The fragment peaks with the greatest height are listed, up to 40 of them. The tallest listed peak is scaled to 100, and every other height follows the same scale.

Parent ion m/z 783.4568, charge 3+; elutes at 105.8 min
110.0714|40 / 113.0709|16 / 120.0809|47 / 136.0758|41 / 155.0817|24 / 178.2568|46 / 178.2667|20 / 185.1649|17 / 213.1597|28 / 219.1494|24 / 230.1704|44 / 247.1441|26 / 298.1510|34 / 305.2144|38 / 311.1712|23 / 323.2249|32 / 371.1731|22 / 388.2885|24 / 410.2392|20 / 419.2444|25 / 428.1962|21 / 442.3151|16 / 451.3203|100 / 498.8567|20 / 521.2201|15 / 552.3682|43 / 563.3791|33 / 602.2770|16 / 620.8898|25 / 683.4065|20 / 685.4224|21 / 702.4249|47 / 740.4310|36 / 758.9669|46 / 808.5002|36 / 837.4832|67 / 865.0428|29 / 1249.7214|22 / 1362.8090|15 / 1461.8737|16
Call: GMGGAFVLVLYDEIK[TMTpro]K[TMTpro]
Reliability: confident
Modified residues: a TMTpro tag on K15 and a TMTpro tag on K16
Formula: C97[13C]14H180N20[15N]4O28S
Calculated mass: 2347.3471 Da
Precursor error: +0.6 ppm
Backbone bonds with an ion: 10 of 15
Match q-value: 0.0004
Observed mass: 2347.349 Da
Residues whose order the peaks leave open: G1-F6
Interpreted peaks:
m/z 451.3203: y1 +K[TMTpro]
m/z 442.3151: y2++ +K[TMTpro]
m/z 498.8567: y3++ +I
m/z 563.3791: y4++ +E
m/z 620.8898: y5++ +D
m/z 702.4249: y6++ +Y
m/z 758.9669: y7++ +L
m/z 808.5002: y8++ +V
m/z 865.0428: y9++ +L
m/z 521.2201: b6
m/z 602.2770: b7-H2O
m/z 120.0809: imm F
m/z 136.0758: imm Y
m/z 305.2144: tag ion

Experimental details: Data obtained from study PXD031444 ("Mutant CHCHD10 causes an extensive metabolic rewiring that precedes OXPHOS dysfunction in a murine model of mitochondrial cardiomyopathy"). The origin of the sample is Mus musculus. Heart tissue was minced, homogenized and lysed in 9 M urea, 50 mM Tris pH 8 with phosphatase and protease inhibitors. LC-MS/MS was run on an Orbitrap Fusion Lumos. Recorded for this sample: material: heart. Digestion: trypsin. Instrument: Orbitrap Fusion Lumos, HCD.